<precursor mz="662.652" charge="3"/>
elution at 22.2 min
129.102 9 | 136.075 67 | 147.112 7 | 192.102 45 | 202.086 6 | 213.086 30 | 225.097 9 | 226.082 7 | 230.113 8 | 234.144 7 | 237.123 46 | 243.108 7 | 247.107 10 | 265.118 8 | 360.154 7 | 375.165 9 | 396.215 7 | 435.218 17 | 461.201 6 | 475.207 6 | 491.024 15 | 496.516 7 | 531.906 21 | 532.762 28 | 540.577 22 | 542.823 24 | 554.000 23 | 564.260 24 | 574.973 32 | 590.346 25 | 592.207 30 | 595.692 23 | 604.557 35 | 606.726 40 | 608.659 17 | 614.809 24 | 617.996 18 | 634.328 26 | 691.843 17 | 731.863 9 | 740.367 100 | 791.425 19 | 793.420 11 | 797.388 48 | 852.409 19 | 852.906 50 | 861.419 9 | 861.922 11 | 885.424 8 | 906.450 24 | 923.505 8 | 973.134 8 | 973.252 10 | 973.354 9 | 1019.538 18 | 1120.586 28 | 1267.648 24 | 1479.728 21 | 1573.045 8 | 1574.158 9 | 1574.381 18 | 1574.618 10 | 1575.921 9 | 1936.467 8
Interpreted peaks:
147.112: y1 +K
234.144: y2 +S
435.218: y4 +NS
564.260: y5 +E
791.425: y7 +KV
396.215: y7^2
906.450: y8 +D
1019.538: y9 +I
1120.586: y10 +T
1267.648: y11 +F
634.328: y11^2
691.843: y12^2 +D
1479.728: y13 +P
740.367: y13^2
797.388: y14^2 +N
861.419: y15^2 +Q
265.118: b2 +YT
129.102: y1-H2O
852.409: y15-H2O^2
852.906: y15-NH3^2
247.107: b2-H2O
375.165: b3-H2O
237.123: a2
213.086: int PD
230.113: int TQ
243.108: int QN
360.154: int PDF
461.201: int PDFT
136.075: imm Y
861.922: y15^2+i
Shortlist:
  YTQNPDFTIDKVENSSK | 99%
Molecular formula: C86H132N22O32; Intensity explained: 54%; Bond coverage: 13 of 16; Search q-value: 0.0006; From protein: Dynein heavy chain (SS50377_18281, V6LE55)

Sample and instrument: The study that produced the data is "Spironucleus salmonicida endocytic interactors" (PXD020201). Sample source (organism): Spironucleus salmonicida. The study looks at the endocytic system of Giardia lamblia and related metamonads, including clathrin heavy chain (CHC) and light chain across lineages. For Spironucleus salmonicida, HA-tagged CHC interactors were identified by native (non-cross-linked) co-immunoprecipitation, with co-IPs from non-transgenic wild-type parasites as controls. Experimental condition: extract: native anti-HA co-immunoprecipitation eluate. For digestion, trypsin was used. Measurements were performed with Orbitrap Fusion Lumos as the instrument.